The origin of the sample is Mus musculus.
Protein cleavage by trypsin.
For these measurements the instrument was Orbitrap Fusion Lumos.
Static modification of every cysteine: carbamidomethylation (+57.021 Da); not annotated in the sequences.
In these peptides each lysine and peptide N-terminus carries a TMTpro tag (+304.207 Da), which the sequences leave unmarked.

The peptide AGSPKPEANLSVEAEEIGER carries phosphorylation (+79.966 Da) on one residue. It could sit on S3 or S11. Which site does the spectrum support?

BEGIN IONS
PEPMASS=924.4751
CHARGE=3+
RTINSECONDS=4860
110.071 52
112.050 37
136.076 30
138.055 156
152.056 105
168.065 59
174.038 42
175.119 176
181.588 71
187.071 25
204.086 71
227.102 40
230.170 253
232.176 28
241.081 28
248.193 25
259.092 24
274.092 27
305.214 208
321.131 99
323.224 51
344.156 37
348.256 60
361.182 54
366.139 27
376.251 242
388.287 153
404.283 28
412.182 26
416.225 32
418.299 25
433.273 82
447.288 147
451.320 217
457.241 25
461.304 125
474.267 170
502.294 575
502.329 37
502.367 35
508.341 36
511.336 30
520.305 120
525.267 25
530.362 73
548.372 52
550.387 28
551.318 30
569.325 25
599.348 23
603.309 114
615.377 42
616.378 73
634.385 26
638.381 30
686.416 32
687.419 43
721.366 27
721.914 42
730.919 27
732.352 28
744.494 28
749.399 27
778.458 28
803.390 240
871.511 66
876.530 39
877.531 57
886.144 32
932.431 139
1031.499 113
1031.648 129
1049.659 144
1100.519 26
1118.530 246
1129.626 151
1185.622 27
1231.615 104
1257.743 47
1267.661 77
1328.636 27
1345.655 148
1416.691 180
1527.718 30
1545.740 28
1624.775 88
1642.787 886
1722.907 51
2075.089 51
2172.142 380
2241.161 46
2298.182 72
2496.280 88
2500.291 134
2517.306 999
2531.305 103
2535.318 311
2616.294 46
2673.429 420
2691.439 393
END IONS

The modification is located at S3, i.e. AGS[Phospho]PKPEANLSVEAEEIGER. A modification at S3 accounts for y(10) at 1118.530, y(15) at 1642.787 and y(17) at 2172.142, whereas one at S11 does not.

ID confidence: 0.99
Interpreted peaks: y(1) = 175.119, y(3) = 361.182, y(4) = 474.267, y(5) = 603.309, y(6) = 732.352, y(7) = 803.390, y(8) = 932.431, y(9) = 1031.499, y(10) = 1118.530, y(11) = 1231.615, y(12) = 1345.655, y(13) = 1416.691, y(14) = 1545.740, y(15) = 1642.787, y(16) = 2075.089, y(17) = 2172.142, b(1) = 376.251, b(2) = 433.273, b(5) = 1129.626, y(3)-17 = 344.156, y(4)-17 = 457.241, y(10)-18 = 1100.519, y(12)-17 = 1328.636, y(14)-18 = 1527.718, y(15)-18 = 1624.775, y(18)-98 = 2241.161, b(3)-98 = 502.294, b(4)-98 = 599.348, b(5)-98 = 1031.648, b(7)-98 = 1257.743, b(9)-98^2 = 721.914, b(10)-98^2 = 778.458, b(11)-18 = 1722.907, b(12)-98^2 = 871.511, a(1) = 348.256, internal-GE = 187.071, internal-PE = 227.102, internal-EE-18 = 241.081, internal-EE = 259.092, internal-PEAN = 412.182, internal-PK-28 = 502.367, internal-PEANL = 525.267, internal-PK = 530.362, cleaved tag = 305.214